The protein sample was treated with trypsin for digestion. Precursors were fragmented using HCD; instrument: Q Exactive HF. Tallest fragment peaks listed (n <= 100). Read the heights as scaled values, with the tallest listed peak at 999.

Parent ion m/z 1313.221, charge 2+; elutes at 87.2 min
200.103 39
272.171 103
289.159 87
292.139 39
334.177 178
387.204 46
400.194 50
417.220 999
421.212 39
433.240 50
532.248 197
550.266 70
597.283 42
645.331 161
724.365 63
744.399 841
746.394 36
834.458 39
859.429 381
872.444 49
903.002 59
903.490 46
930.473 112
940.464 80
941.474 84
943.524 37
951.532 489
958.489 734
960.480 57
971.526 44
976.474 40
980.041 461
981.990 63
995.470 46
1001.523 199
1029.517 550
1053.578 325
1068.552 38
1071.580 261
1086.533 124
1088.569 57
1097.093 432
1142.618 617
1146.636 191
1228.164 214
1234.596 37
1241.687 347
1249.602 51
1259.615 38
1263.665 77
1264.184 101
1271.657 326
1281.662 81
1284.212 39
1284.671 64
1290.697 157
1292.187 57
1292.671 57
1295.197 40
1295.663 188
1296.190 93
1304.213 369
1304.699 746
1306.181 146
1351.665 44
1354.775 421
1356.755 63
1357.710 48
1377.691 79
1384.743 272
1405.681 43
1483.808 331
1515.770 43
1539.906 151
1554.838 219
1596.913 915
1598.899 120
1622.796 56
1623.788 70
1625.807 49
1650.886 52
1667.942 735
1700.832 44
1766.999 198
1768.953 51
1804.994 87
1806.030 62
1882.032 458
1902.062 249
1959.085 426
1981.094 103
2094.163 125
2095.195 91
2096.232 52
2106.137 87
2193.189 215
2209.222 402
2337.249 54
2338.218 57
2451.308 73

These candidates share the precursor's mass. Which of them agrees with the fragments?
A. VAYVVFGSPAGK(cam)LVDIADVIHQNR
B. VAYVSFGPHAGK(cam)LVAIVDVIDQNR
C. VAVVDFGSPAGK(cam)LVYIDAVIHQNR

The answer is B, VAYVSFGPHAGK(cam)LVAIVDVIDQNR. Counting the matched b and y ions gives 14 for A, 44 for B and 11 for C.

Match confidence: probable
Fragment matches: 289.159 is y2, 417.220 is y3, 532.248 is y4, 645.331 is y5, 744.399 is y6, 859.429 is y7, 1071.580 is y9, 1142.618 is y10, 1241.687 is y11, 1354.775 is y12, 1539.906 is y13, 1596.913 is y14, 1804.994 is y16, 903.002 is y16++, 1902.062 is y17, 951.532 is y17++, 1959.085 is y18, 980.041 is y18++, 2106.137 is y19, 1053.578 is y19++, 2193.189 is y20, 1097.093 is y20++, 1146.636 is y21++, 1228.164 is y22++, 1263.665 is y23++, 334.177 is b3, 433.240 is b4, 724.365 is b7, 958.489 is b9, 1029.517 is b10, 1086.533 is b11, 1271.657 is b12, 1384.743 is b13, 1483.808 is b14, 1554.838 is b15, 1667.942 is b16, 834.458 is b16++, 1766.999 is b17, 1882.032 is b18, 1981.094 is b19, 2094.163 is b20, 2209.222 is b21, 2337.249 is b22, 2451.308 is b23, 400.194 is y3-NH3, 941.474 is y8-NH3, 971.526 is y18-NH3++, 1088.569 is y20-NH3++, 940.464 is b9-H2O, 1650.886 is b16-NH3, 1001.523 is a10, 1304.213 is parent-H2O++, 1304.699 is parent-NH3++, 292.139 is int. GPH, 421.212 is int. AYVS